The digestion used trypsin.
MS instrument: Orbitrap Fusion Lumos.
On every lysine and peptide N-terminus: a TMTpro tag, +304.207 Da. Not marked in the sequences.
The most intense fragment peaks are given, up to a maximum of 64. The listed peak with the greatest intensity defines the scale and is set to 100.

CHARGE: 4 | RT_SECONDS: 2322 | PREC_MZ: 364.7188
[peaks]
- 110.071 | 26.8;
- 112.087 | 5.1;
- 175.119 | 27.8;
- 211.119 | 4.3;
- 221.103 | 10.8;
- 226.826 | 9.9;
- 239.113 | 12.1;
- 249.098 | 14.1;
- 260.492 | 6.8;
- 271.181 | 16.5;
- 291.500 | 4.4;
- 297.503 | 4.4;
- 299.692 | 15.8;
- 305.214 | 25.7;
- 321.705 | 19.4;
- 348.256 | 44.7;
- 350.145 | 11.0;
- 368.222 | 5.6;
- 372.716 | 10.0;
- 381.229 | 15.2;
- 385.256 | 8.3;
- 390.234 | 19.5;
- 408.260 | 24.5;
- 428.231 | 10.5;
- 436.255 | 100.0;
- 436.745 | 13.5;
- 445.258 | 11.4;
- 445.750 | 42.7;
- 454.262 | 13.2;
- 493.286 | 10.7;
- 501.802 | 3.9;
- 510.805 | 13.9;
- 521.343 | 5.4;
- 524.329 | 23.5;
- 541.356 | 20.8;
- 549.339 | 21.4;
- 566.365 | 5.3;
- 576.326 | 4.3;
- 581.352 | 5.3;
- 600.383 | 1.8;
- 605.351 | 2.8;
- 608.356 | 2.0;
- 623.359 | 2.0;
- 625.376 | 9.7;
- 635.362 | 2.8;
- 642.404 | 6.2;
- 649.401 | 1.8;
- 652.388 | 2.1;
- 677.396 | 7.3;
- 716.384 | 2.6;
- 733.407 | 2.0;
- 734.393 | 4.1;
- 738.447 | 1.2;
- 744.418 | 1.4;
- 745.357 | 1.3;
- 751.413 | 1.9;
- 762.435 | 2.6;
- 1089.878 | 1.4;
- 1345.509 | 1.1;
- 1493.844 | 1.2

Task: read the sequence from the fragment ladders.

The precursor m/z of 364.7188 at charge 4+ translates to a neutral mass of 1454.846 Da.

y ions: C-terminus first, starting mass water plus a proton (19.018):
y1 175.119: +156.101 = R
y 541.356: +366.237 = unidentified residues
y 642.404: +101.048 = T
Beyond the last y ion, up to the whole peptide (MH+): 813.45 = unidentified residues

The b ions, taken from the N-terminus, build up from a proton (1.007):
b1 436.255: +435.248 = M with the terminal +304.21
b2 549.339: +113.084 = L/I
b3 677.396: +128.057 = Q

Joining the ladders at b 677.396 and y 642.404: 137.06 = H

So far the sequence reads MLQHT<366.237>R, with masses in place of the unread parts. Leu and Ile weigh the same, so both are written L.

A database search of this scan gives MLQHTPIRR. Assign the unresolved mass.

PIR weighs 366.238, for the gap of 366.237.
Calculated mass 1454.846 Da; observed 1454.846 Da.

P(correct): 0.99
Peak annotations: b1 = 436.255, y7-NH3++ = 445.750, y1 = 175.119, imm(H) = 110.071, cleaved tag = 305.214, a1 = 408.260, y4-NH3 = 524.329, b2 = 549.339, y4 = 541.356, y6++ = 390.234, y5++ = 321.705, y4++ = 271.181, y6-H2O++ = 381.229, y8++ = 510.805, y7++ = 454.262, internal-HT = 239.113, y7-H2O++ = 445.258, internal-HT-H2O = 221.103, y5-NH3 = 625.376, b3 = 677.396, y6+++ = 260.492, y5 = 642.404, a2 = 521.343, imm(R-NH3) = 112.087, internal-HT-CO = 211.119, y8-H2O++ = 501.802, y6-NH3 = 762.435, a3 = 649.401